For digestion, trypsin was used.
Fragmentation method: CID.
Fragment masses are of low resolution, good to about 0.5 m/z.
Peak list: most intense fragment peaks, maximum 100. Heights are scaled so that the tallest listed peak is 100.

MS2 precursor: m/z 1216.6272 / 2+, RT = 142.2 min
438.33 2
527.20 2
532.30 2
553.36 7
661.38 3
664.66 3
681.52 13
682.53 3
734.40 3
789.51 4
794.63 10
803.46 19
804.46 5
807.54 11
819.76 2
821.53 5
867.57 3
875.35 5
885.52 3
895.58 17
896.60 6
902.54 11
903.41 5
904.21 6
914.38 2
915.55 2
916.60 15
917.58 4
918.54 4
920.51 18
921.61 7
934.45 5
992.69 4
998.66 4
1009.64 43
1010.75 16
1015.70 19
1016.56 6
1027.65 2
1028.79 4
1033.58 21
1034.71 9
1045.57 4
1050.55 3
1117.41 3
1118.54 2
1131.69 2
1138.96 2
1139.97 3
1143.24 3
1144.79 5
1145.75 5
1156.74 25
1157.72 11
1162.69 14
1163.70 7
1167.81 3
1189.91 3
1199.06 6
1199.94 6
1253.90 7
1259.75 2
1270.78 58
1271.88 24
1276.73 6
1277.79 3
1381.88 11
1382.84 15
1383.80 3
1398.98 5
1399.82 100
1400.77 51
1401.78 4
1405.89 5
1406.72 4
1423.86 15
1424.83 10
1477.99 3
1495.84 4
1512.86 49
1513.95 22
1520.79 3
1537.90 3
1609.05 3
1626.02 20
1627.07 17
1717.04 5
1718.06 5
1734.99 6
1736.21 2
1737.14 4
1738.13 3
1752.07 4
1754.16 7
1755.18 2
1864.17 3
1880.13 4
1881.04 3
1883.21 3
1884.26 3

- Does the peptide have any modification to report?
  Yep: a heavy SILAC label on K21.

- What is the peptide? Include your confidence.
  VSFTDEQLIENFNTLQDVLAK(+8.01)
Confidence: 99%
Alternative assignments: -

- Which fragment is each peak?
  438.33 y4 | 532.30 b5-H2O | 553.36 y5 | 661.38 b6-H2O | 681.52 y6 | 682.53 y6 M+1 | 789.51 b7-H2O | 794.63 y7 | 807.54 b7 | 895.58 y8 | 896.60 y8 M+1 | 902.54 b8-H2O | 920.51 b8 | 921.61 b8 M+1 | 992.69 y9-NH3 | 1009.64 y9 | 1010.75 y9 M+1 | 1015.70 b9-H2O | 1033.58 b9 | 1034.71 b9 M+1 | 1156.74 y10 | 1157.72 y10 M+1 | 1162.69 b10 | 1163.70 b10 M+1 | 1259.75 b11-NH3 | 1270.78 y11 | 1271.88 y11 M+1 | 1276.73 b11 | 1277.79 b11 M+1 | 1381.88 y12-H2O | 1382.84 y12-NH3 | 1383.80 y12-NH3 M+1 | 1399.82 y12 | 1400.77 y12 M+1 | 1423.86 b12 | 1424.83 b12 M+1 | 1495.84 y13-NH3 | 1512.86 y13 | 1513.95 y13 M+1 | 1520.79 b13-NH3 | 1537.90 b13 | 1609.05 y14-NH3 | 1626.02 y14 | 1627.07 y14 M+1 | 1734.99 b15-NH3 | 1752.07 b15 | 1754.16 y15 | 1755.18 y15 M+1 | 1880.13 b16 | 1881.04 b16 M+1 | 1883.21 y16 | 1884.26 y16 M+1